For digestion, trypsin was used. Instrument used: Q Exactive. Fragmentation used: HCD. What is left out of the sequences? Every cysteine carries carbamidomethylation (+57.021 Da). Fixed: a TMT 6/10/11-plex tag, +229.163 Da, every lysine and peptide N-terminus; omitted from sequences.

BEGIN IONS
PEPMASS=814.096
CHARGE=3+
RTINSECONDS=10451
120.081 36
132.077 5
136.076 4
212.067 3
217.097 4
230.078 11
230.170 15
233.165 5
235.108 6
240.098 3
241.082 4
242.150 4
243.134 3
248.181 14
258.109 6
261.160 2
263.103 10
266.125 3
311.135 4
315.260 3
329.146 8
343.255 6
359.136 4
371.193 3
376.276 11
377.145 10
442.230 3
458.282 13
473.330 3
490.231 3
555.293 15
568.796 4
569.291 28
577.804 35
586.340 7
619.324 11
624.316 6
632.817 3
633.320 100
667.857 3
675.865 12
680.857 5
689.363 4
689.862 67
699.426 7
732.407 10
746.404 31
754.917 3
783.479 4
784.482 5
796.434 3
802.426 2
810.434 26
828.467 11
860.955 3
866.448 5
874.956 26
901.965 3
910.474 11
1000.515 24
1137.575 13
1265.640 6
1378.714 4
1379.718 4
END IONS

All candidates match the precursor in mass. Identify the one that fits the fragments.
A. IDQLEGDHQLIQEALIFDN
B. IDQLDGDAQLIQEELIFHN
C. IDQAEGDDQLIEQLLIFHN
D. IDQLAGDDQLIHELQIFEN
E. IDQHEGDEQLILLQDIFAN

Pick A, IDQLEGDHQLIQEALIFDN. Matched b and y ion counts: 16 for A, 4 for B, 3 for C, 4 for D and 3 for E.

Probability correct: 90%
Ion assignments: b1 343.255 | b2 458.282 | b3 586.340 | b4 699.426 | b5 828.467 | b7 1000.515 | b8 1137.575 | b8++ 569.291 | b9 1265.640 | b9++ 633.320 | b10 1378.714 | b10++ 689.862 | b11++ 746.404 | b12++ 810.434 | b13++ 874.956 | b14++ 910.474 | y2-H2O 230.078 | y3-H2O 377.145 | y4-H2O 490.231 | b9-H2O++ 624.316 | b10-H2O++ 680.857 | b13-NH3++ 866.448 | b14-NH3++ 901.965 | a1 315.260 | internal-IF-CO 233.165 | internal-FD-CO 235.108 | internal-QE-H2O 240.098 | internal-QL 242.150 | internal-LE 243.134 | internal-QE 258.109 | internal-IF 261.160 | internal-FD 263.103 | internal-HQ 266.125 | internal-QEA-H2O 311.135 | internal-QEA 329.146 | internal-QLE 371.193 | internal-IQEA 442.230 | imm(F) 120.081 | intact tag 230.170 | b10 isotope 1379.718